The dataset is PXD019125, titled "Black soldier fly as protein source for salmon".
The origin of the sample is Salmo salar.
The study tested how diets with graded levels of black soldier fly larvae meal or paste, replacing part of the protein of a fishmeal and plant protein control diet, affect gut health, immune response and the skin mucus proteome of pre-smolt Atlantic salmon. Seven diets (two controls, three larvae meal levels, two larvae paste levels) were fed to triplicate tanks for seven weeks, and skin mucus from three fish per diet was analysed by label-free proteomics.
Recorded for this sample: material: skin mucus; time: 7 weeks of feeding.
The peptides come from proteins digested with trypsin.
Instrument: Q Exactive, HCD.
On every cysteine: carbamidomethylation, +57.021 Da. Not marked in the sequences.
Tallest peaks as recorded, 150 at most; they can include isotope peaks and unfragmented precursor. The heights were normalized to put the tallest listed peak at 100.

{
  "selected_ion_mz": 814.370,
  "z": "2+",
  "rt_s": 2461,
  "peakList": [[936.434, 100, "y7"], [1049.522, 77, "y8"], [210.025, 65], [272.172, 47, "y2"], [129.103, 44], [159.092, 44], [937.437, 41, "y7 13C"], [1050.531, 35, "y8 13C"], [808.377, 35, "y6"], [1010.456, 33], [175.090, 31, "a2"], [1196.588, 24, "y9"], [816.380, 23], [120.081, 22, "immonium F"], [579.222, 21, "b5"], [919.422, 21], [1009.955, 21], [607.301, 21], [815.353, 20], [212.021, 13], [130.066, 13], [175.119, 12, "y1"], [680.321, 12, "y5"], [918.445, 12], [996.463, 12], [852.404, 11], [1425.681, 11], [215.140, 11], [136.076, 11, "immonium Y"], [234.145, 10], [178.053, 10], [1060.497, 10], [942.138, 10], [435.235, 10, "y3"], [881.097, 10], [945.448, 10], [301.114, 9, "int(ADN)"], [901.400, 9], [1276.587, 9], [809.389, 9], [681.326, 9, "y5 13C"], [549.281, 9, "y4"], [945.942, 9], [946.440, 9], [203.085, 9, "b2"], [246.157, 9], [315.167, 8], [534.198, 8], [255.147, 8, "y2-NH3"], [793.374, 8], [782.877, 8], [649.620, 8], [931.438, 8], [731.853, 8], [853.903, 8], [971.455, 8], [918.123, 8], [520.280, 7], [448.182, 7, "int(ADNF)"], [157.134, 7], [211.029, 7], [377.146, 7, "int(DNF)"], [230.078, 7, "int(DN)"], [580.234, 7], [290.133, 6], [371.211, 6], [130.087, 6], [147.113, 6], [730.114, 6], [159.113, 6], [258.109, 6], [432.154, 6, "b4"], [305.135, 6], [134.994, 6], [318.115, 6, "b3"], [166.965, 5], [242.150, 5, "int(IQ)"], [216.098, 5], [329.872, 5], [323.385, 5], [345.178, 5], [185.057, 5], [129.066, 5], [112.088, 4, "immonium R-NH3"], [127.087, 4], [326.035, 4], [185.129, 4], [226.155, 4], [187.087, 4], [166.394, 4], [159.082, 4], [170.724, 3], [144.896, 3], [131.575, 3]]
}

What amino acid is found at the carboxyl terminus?
Arginine, R.

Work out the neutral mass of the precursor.
The m/z less the proton mass (1.00728), all multiplied by 2, is 1626.725 Da.

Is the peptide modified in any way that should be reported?
No, there is none to report.

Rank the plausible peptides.
MADNFIQQMNYPR
P(correct): 0.99